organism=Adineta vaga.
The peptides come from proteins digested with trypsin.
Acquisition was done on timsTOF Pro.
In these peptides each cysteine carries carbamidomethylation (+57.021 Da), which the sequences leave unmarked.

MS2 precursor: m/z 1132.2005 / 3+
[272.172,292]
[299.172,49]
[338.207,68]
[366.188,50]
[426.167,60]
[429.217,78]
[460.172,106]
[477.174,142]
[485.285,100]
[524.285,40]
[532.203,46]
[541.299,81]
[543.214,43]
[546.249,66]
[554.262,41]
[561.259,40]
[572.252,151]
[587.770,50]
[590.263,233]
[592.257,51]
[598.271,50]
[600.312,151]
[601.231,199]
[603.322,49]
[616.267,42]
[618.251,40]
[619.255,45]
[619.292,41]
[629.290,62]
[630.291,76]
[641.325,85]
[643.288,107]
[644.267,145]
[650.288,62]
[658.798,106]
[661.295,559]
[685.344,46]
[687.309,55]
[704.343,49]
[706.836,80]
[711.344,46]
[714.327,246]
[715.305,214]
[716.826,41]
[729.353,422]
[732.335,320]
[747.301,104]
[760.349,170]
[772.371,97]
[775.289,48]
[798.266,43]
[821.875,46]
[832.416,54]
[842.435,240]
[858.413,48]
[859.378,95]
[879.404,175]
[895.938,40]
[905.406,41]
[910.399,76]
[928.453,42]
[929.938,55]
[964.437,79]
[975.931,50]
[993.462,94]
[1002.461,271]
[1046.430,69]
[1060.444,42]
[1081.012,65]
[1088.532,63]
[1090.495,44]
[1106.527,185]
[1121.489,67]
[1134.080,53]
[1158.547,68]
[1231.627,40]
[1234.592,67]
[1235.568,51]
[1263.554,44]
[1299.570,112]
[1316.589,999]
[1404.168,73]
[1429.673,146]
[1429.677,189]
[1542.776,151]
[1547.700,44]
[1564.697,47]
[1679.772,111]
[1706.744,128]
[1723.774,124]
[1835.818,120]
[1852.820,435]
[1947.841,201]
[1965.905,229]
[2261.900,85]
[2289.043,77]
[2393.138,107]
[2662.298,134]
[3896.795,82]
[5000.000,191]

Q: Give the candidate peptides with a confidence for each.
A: CTNTLAAFNLETNSWELLGQECLEDNVPR
Assignment confidence: 99%

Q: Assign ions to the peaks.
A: 272.17 -> y2, 299.17 -> internal LGQ, 477.17 -> b4, 485.29 -> y4, 532.20 -> internal ECLE, 572.25 -> b5-H2O, 590.26 -> b5, 600.31 -> y5, 630.29 -> y10^2, 643.29 -> b6-H2O, 644.27 -> b6-NH3, 650.29 -> y11-NH3^2, 658.80 -> y11^2, 661.30 -> b6, 704.34 -> a7, 706.84 -> y12-NH3^2, 711.34 -> y6-H2O, 714.33 -> b7-H2O, 715.31 -> b7-NH3, 729.35 -> y6, 732.34 -> b7, 842.44 -> y7, 879.40 -> b8, 964.44 -> y16-NH3^2, 993.46 -> b9, 1002.46 -> y8, 1088.53 -> b10-H2O, 1106.53 -> b10, 1235.57 -> b11, 1299.57 -> y11-NH3, 1316.59 -> y11, 1429.67 -> y12, 1542.78 -> y13, 1706.74 -> b15-NH3, 1723.77 -> b15, 1835.82 -> b16-NH3, 1852.82 -> b16, 1965.91 -> b17, 2289.04 -> y19, 2393.14 -> b21

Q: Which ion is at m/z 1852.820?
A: The m/z 1852.820 peak is b16, meaning the first 16 residues (CTNTLAAFNLETNSWE), charge 1+.

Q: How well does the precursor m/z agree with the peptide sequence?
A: Error in ppm: +5.6 (calculated m/z 1132.1941).

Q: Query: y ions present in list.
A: y2, y4, y5, y6, y7, y8, y10, y11, y12, y13 and y19.

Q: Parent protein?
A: Fibronectin type-III domain-containing protein (EDS130_LOCUS31428, A0A815ELN9, Adineta ricciae), residues 279 to 307; it is shared, with other genes numbering 2.